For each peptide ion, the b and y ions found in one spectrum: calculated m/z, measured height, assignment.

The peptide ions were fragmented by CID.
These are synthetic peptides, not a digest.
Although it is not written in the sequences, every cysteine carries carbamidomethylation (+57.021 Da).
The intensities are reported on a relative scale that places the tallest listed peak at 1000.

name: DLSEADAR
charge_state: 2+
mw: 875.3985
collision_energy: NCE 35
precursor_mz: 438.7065
productMz: [175.119, 216.614, 229.118, 246.156, 316.150, 324.651, 361.183, 381.193, 432.220, 516.230, 561.263, 631.257, 648.295]
abundance: [20, 10, 380, 40, 160, 120, 100, 20, 250, 50, 200, 20, 1000]
ann: ["y1", "y4^2", "b2", "y2", "b3", "y6^2", "y3", "y7^2", "y4", "b5", "y5", "b6", "y6"]

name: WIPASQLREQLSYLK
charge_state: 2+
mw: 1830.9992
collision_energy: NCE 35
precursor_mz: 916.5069
productMz: [300.171, 423.260, 510.292, 623.376, 639.364, 683.351, 751.435, 766.925, 786.912, 823.467, 843.454, 880.477, 1036.579, 1081.579, 1149.663, 1209.637, 1322.722, 1364.753, 1409.754, 1532.843, 1572.817, 1685.901]
abundance: [10, 20, 40, 30, 10, 20, 30, 1000, 20, 20, 20, 30, 20, 20, 20, 20, 50, 20, 20, 120, 40, 30]
ann: ["b2", "y3", "y4", "y5", "y10^2", "b6", "y6", "y13^2", "b13^2", "y14^2", "b14^2", "y7", "y8", "b9", "y9", "b10", "b11", "y11", "b12", "y13", "b13", "b14"]

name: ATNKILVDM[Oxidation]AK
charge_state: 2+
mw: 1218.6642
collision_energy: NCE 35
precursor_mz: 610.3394
productMz: [218.150, 287.135, 365.185, 415.230, 467.276, 480.212, 524.297, 528.314, 537.287, 574.821, 579.281, 641.398, 692.365, 740.466, 805.449, 855.493, 933.544, 1002.529, 1047.587, 1073.566]
abundance: [28, 28, 324, 197, 70, 296, 253, 493, 14, 70, 944, 183, 1000, 169, 817, 268, 113, 14, 42, 42]
ann: ["y2", "b3", "y3", "b4", "y8^2", "y4", "y9^2", "b5", "b10^2", "y10^2", "y5", "b6", "y6", "b7", "y7", "b8", "y8", "b9", "y9", "b10"]

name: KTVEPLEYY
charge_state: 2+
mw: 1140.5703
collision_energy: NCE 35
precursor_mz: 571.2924
productMz: [182.081, 329.218, 345.145, 399.224, 458.261, 474.187, 480.755, 555.314, 668.398, 684.324, 797.440, 813.367, 960.504]
abundance: [210, 50, 740, 10, 500, 50, 260, 10, 120, 510, 1000, 70, 770]
ann: ["y1", "b3", "y2", "b7^2", "b4", "y3", "b8^2", "b5", "b6", "y5", "b7", "y6", "b8"]

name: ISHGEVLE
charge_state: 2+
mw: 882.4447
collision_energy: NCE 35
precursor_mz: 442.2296
productMz: [148.060, 201.123, 261.145, 262.627, 312.161, 338.182, 342.172, 360.213, 368.703, 524.246, 546.277, 623.315, 683.336, 736.399]
abundance: [350, 67, 217, 33, 33, 17, 67, 33, 100, 67, 17, 483, 33, 1000]
ann: ["y1", "b2", "y2", "b5^2", "b6^2", "b3", "y6^2", "y3", "b7^2", "b5", "y5", "b6", "y6", "b7"]

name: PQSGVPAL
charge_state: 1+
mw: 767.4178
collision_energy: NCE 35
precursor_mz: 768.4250
productMz: [226.119, 300.192, 313.151, 370.172, 399.260, 469.241, 543.314, 566.293, 637.330]
abundance: [120, 100, 140, 70, 10, 1000, 40, 30, 190]
ann: ["b2", "y3", "b3", "b4", "y4", "b5", "y6", "b6", "b7"]

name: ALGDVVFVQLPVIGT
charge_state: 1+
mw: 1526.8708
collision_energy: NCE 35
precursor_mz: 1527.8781
productMz: [486.292, 555.314, 599.376, 702.382, 727.435, 801.451, 826.503, 929.509, 973.572, 1042.593, 1072.640, 1139.646, 1238.714, 1343.757, 1351.798, 1408.820]
abundance: [30, 10, 30, 40, 60, 110, 40, 250, 30, 1000, 20, 40, 280, 20, 860, 340]
ann: ["y5", "b6", "y6", "b7", "y7", "b8", "y8", "b9", "y9", "b10", "y10", "b11", "b12", "y13", "b13", "b14"]

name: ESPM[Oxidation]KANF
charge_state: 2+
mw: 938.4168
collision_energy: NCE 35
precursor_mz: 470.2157
productMz: [166.086, 217.082, 240.134, 280.129, 362.178, 387.676, 405.694, 461.170, 479.261, 589.265, 660.302, 723.349, 774.345]
abundance: [80, 70, 10, 60, 620, 90, 30, 1000, 80, 10, 20, 160, 40]
ann: ["y1", "b2", "y4^2", "y2", "y6^2", "b7^2", "y7^2", "b4", "y4", "b5", "b6", "y6", "b7"]

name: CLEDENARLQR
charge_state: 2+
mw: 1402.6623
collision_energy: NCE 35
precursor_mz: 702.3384
productMz: [274.122, 303.178, 322.204, 379.225, 403.165, 416.262, 443.746, 494.711, 501.260, 518.192, 551.253, 565.781, 572.363, 615.283, 622.323, 643.400, 647.234, 757.443, 761.277, 886.485, 988.415, 1101.499, 1130.555, 1229.558]
abundance: [71, 48, 48, 143, 119, 143, 1000, 71, 405, 95, 48, 48, 48, 71, 119, 71, 71, 48, 24, 71, 71, 71, 48, 190]
ann: ["b2", "y2", "y5^2", "y6^2", "b3", "y3", "y7^2", "b8^2", "y8^2", "b4", "b9^2", "y9^2", "y4", "b10^2", "y10^2", "y5", "b5", "y6", "b6", "y7", "b8", "b9", "y9", "b10"]

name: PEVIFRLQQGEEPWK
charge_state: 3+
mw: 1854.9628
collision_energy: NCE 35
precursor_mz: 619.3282
productMz: [227.103, 326.171, 371.716, 428.258, 430.245, 439.255, 492.287, 556.317, 559.287, 635.831, 649.349, 709.365, 713.870, 745.352, 765.907, 815.441, 855.509, 873.410, 879.962, 983.567, 1426.733]
abundance: [130, 90, 10, 10, 60, 30, 20, 20, 40, 50, 30, 260, 30, 30, 420, 1000, 30, 20, 290, 10, 10]
ann: ["b2", "b3", "b6^2", "b7^2", "y3", "b4", "b8^2", "b9^2", "y4", "y10^2", "b11^2", "y11^2", "b12^2", "y6", "y12^2", "y13^2", "b7", "y7", "y14^2", "b8", "b12"]

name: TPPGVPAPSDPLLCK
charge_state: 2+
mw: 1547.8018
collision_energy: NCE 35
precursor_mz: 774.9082
productMz: [307.143, 353.182, 452.250, 465.242, 549.303, 620.340, 630.364, 675.858, 724.384, 919.452, 929.476, 1000.513, 1097.566, 1196.634, 1242.673, 1253.656, 1350.709]
abundance: [20, 20, 310, 10, 40, 40, 300, 240, 170, 180, 100, 20, 1000, 10, 20, 20, 110]
ann: ["y2", "b4", "b5", "y8^2", "b6", "b7", "y5", "y13^2", "y14^2", "b10", "y8", "y9", "y10", "y11", "b13", "y12", "y13"]